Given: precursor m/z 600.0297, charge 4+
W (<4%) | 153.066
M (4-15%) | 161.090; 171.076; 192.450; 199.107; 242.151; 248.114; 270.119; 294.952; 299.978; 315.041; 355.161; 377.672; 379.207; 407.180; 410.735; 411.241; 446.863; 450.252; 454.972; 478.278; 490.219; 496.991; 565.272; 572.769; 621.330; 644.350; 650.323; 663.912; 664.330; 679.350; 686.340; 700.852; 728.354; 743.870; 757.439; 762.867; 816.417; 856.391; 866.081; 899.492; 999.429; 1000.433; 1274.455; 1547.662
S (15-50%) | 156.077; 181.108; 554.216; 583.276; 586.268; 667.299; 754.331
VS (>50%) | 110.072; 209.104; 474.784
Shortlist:
- HAGLVGGSHPEDGLAGSTSLM(+15.99)HNH (prob. 99%)
Calculated mass: 2396.0928 Da; Source protein: Transcription factor E2-alpha (TCF3, P15923); Taxon: Homo sapiens; Observed mass: 2396.090 Da; Stretches of unproven order: H1-A2, G3-L4, G6-S8, P10-L14, S17-T18
Peak identities:
| m/z | ion |
|---|---|
| 209.104 | b2 |
| 110.072 | imm. H |
| 554.216 | y4 |
| 754.331 | y6 |
| 156.077 | y1 |
| 181.108 | a2 |
| 667.299 | y5 |
| 583.276 | y11-H2O(2+) |
| 679.350 | b8 |
| 478.278 | b5 |
| 407.180 | y3 |
| 270.119 | y2 |
| 379.207 | b4 |
| 1000.433 | y9 13C |
| 816.417 | b9 |
| 999.429 | y9 |
| 664.330 | b14(2+) |
| 728.354 | b16(2+) |
| 762.867 | b17-H2O(2+) |
| 490.219 | y4-CH4SO |
| 377.672 | y6(2+) |
| 242.151 | int(AGL) |
| 248.114 | b3-H2O |

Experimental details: The material is from Homo sapiens. Fragmentation = HCD.